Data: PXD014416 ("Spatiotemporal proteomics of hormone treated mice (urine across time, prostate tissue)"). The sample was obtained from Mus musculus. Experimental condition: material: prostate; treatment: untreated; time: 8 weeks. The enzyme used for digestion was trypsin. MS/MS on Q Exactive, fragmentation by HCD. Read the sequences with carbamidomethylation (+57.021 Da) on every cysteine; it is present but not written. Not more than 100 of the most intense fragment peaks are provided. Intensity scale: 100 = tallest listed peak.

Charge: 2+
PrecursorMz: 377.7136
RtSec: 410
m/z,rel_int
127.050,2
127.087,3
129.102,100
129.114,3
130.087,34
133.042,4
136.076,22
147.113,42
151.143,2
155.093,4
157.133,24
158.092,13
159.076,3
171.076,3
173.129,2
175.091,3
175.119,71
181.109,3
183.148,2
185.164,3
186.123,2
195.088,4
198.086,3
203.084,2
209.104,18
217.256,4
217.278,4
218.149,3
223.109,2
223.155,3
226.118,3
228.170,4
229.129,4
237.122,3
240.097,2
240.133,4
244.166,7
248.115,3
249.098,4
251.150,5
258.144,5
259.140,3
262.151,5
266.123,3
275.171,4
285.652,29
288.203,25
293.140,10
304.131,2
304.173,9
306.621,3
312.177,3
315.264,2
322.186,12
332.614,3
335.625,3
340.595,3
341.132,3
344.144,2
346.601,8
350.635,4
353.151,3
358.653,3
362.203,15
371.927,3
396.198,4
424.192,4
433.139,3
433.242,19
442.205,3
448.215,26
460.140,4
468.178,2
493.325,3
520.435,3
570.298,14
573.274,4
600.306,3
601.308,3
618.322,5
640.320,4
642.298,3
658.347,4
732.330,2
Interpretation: ALHASGAK [firm]
Mods: none; Formula: C32H55N11O10; Calculated monoisotopic mass: 753.4133 Da; Error: -0.9 ppm; Neutral mass: 753.413 Da; Residues whose order the peaks leave open: A1-L2
Explained peaks:
147.113  y1
218.149  y2
275.171  y3
362.203  y4
433.242  y5
570.298  y6
285.652  y6^2
322.186  b3
129.102  y1-18
130.087  y1-17
258.144  y3-17
304.173  b3-18
157.133  a2